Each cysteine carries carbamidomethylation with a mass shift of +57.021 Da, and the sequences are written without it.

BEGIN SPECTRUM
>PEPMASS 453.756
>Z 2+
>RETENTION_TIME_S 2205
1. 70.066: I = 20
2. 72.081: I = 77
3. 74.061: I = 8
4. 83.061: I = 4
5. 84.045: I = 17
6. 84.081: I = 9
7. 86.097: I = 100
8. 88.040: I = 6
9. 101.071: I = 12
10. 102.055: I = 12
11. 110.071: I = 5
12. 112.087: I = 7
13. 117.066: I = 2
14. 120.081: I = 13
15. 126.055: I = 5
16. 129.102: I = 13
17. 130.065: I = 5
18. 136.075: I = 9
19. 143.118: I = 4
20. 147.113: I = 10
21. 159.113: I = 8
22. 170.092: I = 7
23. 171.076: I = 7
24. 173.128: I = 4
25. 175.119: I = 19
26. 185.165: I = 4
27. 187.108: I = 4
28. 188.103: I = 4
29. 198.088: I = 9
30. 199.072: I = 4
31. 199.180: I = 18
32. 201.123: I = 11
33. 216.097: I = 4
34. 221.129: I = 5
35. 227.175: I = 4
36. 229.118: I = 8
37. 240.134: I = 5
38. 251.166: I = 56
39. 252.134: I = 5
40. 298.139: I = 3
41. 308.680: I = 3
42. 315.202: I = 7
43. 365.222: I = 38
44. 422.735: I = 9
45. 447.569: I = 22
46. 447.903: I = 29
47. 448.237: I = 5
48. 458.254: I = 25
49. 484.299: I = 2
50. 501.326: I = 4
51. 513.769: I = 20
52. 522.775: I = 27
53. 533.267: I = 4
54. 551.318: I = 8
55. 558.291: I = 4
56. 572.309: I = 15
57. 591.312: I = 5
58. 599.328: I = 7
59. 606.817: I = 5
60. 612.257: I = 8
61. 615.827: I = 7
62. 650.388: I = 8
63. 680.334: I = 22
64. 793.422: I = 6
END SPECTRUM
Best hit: ILFQETR
Conf.: moderate, 80%
Also possible: ILFDDKR [very weak, 15%]
Another sequence also explains some of the peaks.
Observed mass: 905.497 Da
Identified fragments for the leading candidate: 175.12 [y1+] | 533.27 [y4+] | 680.33 [y5+] | 793.42 [y6+] | 227.18 [b2+] | 199.18 [a2+] | 74.06 [T immonium] | 84.05 [E-H2O immonium] | 86.10 [L/I immonium] | 101.07 [Q immonium] | 102.06 [E immonium] | 112.09 [R-NH3 immonium] | 120.08 [F immonium]

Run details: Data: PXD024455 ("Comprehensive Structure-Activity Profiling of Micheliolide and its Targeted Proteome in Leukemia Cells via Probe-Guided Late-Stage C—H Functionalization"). Organism: Homo sapiens. M9-ENL1 lysate, pre-incubated with micheliolide or DMSO, labelled with biotinylated micheliolide probes, neutravidin pull-down, short SDS-PAGE in-gel trypsin digest, C18 desalting; nanoLC C18 60 min gradient, Q Exactive Plus DDA top10. Sample details: strain: M9-ENL1; material: cell lysate; extract: neutravidin pull-down with biotinylated micheliolide probe. Enzyme used for proteolysis: trypsin. MS instrument: Q Exactive Plus | fragmentation: HCD.